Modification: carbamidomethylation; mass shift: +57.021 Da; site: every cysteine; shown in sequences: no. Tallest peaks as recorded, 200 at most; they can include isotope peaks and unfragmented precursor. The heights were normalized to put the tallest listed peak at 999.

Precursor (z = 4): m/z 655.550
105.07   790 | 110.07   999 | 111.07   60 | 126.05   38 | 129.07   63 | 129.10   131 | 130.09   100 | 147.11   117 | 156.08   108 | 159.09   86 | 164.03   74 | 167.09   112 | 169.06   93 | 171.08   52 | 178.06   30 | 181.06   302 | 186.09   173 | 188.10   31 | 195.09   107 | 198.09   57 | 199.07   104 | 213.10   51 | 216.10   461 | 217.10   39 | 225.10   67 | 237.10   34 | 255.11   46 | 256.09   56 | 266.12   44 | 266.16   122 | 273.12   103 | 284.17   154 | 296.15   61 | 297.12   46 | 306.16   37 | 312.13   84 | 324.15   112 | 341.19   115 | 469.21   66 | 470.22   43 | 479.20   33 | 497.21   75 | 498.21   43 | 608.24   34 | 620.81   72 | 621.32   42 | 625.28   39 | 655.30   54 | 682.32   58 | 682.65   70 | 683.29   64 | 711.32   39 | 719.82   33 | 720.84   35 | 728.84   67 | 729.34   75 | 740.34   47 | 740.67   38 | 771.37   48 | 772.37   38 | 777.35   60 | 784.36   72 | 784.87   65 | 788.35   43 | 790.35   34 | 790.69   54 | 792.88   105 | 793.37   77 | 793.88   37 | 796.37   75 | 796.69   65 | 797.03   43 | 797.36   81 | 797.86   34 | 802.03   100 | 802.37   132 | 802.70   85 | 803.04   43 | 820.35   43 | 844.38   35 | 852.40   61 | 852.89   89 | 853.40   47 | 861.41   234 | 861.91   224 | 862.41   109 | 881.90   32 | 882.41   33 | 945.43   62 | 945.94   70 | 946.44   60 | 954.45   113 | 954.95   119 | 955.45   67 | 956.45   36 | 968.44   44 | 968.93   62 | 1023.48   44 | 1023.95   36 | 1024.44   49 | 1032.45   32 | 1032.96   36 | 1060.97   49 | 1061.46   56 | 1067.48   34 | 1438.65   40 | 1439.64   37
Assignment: SQGQSSHWHQTDRQGQSSQQGHK (99%)
Molecular formula: C105H159N41O39 | Theoretical neutral mass: 2618.1719 Da | Organism: Mus musculus | Measured neutral mass: 2618.171 Da
Ion assignments: 110.07 Imm-H; 111.07 Imm-H iso1; 129.10 y1-H2O; 130.09 y1-NH3; 147.11 y1; 159.09 Imm-W; 167.09 int(GH-CO); 186.09 int(QG); 188.10 a2; 195.09 int(GH); 198.09 b2-H2O; 199.07 b2-NH3; 216.10 b2; 217.10 b2 iso1; 225.10 int(SH); 255.11 b3-H2O; 256.09 b3-NH3; 266.12 int(HQ); 266.16 y2-H2O; 273.12 b3; 284.17 y2; 296.15 int(HW-CO); 312.13 int(SSH); 324.15 int(HW); 341.19 y3; 498.21 int(SSHW); 620.81 y11++; 621.32 y11++ iso1; 682.32 y17+++; 682.65 y17+++ iso1; 728.84 y13++; 729.34 y13++ iso1; 740.34 y19+++; 740.67 y19+++ iso1; 771.37 y7; 772.37 y7 iso1; 784.36 y14-NH3++; 784.87 y14-NH3++ iso1; 792.88 y14++; 793.37 y14++ iso1; 793.88 y14++ iso2; 802.03 y21+++; 802.37 y21+++ iso1; 802.70 y21+++ iso2; 803.04 y21+++ iso3; 852.40 y15-H2O++; 852.89 y15-NH3++; 853.40 y15-NH3++ iso1; 861.41 y15++; 861.91 y15++ iso1; 862.41 y15++ iso2; 945.43 y16-H2O++; 945.94 y16-H2O++ iso1; 946.44 y16-H2O++ iso2; 954.45 y16++; 954.95 y16++ iso1; 955.45 y16++ iso2; 1067.48 y10-NH3

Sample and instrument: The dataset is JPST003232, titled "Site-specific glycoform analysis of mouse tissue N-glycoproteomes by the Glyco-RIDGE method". The sample was sourced from Mus musculus. Sample details: material: stomach. Proteins were proteolysed with trypsin. The mass spectrometer used for acquisition was LTQ Orbitrap Velos.